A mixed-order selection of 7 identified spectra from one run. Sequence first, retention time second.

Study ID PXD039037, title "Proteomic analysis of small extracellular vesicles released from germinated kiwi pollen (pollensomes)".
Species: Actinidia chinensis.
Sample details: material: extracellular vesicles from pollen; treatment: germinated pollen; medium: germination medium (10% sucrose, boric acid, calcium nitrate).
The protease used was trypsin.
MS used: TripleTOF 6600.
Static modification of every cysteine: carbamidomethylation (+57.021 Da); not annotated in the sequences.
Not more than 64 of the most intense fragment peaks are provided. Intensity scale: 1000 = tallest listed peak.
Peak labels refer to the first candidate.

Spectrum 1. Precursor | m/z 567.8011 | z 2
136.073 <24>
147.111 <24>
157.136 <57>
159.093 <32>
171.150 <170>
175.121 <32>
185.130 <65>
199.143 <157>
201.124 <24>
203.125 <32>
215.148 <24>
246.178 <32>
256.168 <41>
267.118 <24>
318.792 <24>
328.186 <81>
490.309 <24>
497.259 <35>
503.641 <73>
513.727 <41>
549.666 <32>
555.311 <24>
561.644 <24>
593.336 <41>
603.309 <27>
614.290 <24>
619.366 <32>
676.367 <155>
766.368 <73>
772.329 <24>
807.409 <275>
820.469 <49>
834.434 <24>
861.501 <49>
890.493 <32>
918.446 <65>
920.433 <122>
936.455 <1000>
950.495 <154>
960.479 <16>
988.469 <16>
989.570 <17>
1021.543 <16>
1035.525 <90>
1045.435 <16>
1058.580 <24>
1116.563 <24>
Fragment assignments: 147.111 y1, 171.150 a2, 199.143 b2, 246.178 y2, 328.186 b3, 490.309 y4, 676.367 y6, 807.409 y7, 918.446 y8-H2O, 936.455 y8, 988.469 b9, 1035.525 y9
Best hit: VVEMGEMLVK
Reliability: 99%
Other candidates: none found
Recorded at 31.4 min

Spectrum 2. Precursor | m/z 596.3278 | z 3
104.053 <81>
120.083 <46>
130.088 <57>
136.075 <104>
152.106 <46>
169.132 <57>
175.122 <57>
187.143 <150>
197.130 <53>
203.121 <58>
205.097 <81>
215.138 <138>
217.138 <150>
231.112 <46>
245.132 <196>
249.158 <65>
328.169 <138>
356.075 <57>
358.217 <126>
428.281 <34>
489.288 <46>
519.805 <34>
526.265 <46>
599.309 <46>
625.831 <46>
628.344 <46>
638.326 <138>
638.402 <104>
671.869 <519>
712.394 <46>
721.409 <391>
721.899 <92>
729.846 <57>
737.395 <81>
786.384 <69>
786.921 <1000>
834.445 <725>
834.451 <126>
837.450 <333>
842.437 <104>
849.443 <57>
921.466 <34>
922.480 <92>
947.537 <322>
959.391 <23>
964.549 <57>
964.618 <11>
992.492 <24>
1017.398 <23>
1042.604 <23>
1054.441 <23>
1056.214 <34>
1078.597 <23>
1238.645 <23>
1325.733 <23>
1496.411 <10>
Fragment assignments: 104.053 immonium M, 175.122 y1, 187.143 a2, 197.130 b2-H2O, 215.138 b2, 328.169 b3-H2O, 428.281 y3, 628.344 y10^2+, 671.869 y11^2+, 712.394 y12-H2O^2+, 721.409 y12^2+, 786.921 y13^2+, 837.450 y14^2+
Best hit: LTMVSTEEIILERPR
Reliability: 99%
Other candidates: none found
Recorded at 35.0 min

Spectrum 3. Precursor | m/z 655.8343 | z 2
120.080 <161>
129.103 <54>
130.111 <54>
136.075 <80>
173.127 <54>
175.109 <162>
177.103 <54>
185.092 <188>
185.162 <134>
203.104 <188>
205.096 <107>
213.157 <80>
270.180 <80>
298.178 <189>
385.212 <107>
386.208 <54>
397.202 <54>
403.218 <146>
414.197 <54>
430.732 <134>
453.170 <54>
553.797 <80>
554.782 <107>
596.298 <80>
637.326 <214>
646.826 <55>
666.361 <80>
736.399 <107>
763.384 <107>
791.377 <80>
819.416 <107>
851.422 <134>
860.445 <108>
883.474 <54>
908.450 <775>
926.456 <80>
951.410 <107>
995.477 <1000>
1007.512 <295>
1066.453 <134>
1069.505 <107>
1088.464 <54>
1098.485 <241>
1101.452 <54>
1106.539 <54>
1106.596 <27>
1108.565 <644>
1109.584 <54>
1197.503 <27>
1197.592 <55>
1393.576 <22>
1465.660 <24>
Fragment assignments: 136.075 immonium Y, 175.109 a2, 185.092 b2-H2O, 203.104 b2, 298.178 b3-H2O, 385.212 b4-H2O, 403.218 b4, 554.782 y10^2+, 596.298 y11-H2O^2+, 637.326 y5, 646.826 prec-H2O^2+, 736.399 y6, 851.422 y7, 908.450 y8, 995.477 y9, 1108.565 y10
Best hit: TTISGDVYEGIR
Reliability: 99%
Other candidates: none found
Recorded at 27.3 min

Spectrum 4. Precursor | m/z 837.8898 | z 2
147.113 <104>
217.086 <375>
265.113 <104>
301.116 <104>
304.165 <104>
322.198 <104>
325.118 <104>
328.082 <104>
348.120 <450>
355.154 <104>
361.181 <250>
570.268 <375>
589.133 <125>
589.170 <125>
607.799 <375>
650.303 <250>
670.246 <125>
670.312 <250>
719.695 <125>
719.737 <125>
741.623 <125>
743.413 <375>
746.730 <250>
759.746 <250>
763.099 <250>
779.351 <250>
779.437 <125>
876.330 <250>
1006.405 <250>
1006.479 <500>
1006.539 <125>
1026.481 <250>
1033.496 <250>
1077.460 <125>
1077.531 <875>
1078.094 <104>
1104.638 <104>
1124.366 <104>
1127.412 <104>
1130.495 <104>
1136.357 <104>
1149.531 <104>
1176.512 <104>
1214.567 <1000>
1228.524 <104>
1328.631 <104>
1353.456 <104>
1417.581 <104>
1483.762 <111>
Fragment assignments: 304.165 y2, 348.120 b3, 361.181 y3, 607.799 y11^2+, 650.303 y6, 779.351 y7, 1006.479 y9, 1077.531 y10, 1214.567 y11
Best hit: SEMIHAINETTSGER
Reliability: 99%
Other candidates: none found
Recorded at 22.4 min

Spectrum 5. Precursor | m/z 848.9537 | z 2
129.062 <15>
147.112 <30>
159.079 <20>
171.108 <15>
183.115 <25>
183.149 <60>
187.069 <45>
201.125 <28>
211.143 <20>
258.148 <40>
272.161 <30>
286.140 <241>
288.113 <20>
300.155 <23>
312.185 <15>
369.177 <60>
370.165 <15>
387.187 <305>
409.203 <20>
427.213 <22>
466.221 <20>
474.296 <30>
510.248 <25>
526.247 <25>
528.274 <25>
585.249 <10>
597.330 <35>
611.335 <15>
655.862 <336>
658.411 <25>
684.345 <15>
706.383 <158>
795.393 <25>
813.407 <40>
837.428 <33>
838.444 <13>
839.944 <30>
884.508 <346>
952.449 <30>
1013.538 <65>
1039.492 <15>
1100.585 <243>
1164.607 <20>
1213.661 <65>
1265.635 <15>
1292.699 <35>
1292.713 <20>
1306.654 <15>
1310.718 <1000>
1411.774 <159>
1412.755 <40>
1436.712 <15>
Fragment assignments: 147.112 y1, 159.079 a2, 183.149 internal PL-CO, 187.069 b2, 201.125 internal VT, 211.143 internal PL, 258.148 a3, 272.161 internal AVT, 286.140 b3, 300.155 internal AID, 369.177 b4-H2O, 387.187 b4, 466.221 b5-H2O, 474.296 y4, 526.247 internal PEAID, 597.330 b6, 655.862 y12^2+, 658.411 y6, 684.345 b7, 706.383 y13^2+, 795.393 b8-H2O, 813.407 b8, 839.944 prec-H2O^2+, 884.508 y8, 1013.538 y9, 1039.492 b10, 1100.585 y10, 1213.661 y11, 1292.713 y12-H2O, 1310.718 y12, 1411.774 y13
Best hit: DAVTPLSEPEAIDLVK
Reliability: 99%
Other candidates: none found
Recorded at 36.0 min

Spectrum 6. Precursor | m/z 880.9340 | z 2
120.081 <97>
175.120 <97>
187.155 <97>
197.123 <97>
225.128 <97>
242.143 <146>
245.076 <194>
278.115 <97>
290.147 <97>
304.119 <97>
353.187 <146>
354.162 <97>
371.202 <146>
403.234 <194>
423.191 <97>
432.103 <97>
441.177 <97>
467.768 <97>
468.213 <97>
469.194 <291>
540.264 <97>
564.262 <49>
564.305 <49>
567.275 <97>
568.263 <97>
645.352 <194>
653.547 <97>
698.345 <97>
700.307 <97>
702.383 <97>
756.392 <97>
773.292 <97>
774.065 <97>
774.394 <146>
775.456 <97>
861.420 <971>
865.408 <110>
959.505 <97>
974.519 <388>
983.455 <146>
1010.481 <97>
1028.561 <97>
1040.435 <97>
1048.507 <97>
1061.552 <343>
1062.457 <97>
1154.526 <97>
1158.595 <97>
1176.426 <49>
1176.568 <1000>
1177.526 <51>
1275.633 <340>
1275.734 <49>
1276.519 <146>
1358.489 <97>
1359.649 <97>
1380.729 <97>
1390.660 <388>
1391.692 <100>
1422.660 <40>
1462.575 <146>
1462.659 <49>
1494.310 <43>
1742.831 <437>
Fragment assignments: 175.120 y1, 245.076 internal ED, 290.147 y2, 353.187 b3-H2O, 354.162 b3-NH3, 403.234 y3, 468.213 b4-H2O, 469.194 b4-NH3, 567.275 b5-H2O, 568.263 b5-NH3, 645.352 y5, 700.307 b6, 756.392 y6-H2O, 774.394 y6, 861.420 y7, 974.519 y8, 1061.552 y9, 1176.568 y10, 1275.633 y11, 1390.660 y12
Best hit: QLEDVDSLSEELIDR
Reliability: 99%
Other candidates: none found
Recorded at 36.6 min

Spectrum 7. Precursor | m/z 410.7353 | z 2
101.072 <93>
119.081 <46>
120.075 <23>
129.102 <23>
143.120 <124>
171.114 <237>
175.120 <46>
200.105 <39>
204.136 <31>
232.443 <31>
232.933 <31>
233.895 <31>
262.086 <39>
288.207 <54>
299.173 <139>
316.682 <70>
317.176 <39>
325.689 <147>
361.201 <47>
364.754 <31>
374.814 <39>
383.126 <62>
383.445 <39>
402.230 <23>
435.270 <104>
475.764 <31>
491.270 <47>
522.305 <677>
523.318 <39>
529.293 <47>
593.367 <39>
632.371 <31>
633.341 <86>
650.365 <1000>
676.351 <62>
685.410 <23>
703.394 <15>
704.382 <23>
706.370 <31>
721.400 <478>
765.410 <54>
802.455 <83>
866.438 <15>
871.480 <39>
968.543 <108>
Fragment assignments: 101.072 immonium Q, 143.120 a2, 171.114 b2, 175.120 y1, 200.105 internal AQ, 288.207 y2, 299.173 b3, 316.682 y5-H2O^2+, 317.176 y5-NH3^2+, 325.689 y5^2+, 361.201 y6^2+, 402.230 prec-NH3^2+, 435.270 y3, 522.305 y4, 633.341 y5-NH3, 650.365 y5, 703.394 y6-H2O, 704.382 y6-NH3, 721.400 y6
Best hit: VAQSFLR
Reliability: 99%
Other candidates: none found
Recorded at 23.8 min